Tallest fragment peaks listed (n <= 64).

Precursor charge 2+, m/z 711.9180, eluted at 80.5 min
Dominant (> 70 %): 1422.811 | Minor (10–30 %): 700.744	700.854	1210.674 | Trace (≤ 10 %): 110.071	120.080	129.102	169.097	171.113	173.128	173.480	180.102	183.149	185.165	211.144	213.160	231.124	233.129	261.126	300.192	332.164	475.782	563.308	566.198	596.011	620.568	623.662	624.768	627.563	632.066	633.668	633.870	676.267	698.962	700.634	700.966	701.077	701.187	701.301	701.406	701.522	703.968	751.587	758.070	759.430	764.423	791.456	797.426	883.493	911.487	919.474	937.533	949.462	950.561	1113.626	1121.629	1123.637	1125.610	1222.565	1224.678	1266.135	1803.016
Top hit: LVPYPRIHFPLA
Confidence in the match: probable, 90%
Next best: none
Modified residues: none; Molecular formula: C71H107N17O14; Calculated monoisotopic mass: 1421.8183 Da; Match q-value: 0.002
Fragment assignments:
y10+: 1210.674
y8+: 950.561
imm. H: 110.071
a2+: 185.165
y3+: 300.192
b9+: 1123.637
imm. F: 120.080
y9+: 1113.626
b2+: 213.160
y8++: 475.782

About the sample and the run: Organism(s): Homo sapiens. The study characterises the HLA class I immunopeptidome of an Ewing sarcoma cell line expressing HLA-A*02:01 to find presented epitopes of the tumour-associated antigen LOXHD1. Cells were analysed before and after interferon gamma exposure, and the eluted peptides were fractionated into pools before LC-MS. Sample details: run type: fraction series; strain: SK-N-MC expressing HLA-A*02:01; material: cells; health: Ewing sarcoma; treatment: untreated; extract: HLA class I peptides (bb7.2 immunoprecipitation); fraction: 6. Undigested sample; no protease applied. Instrument = Orbitrap Fusion.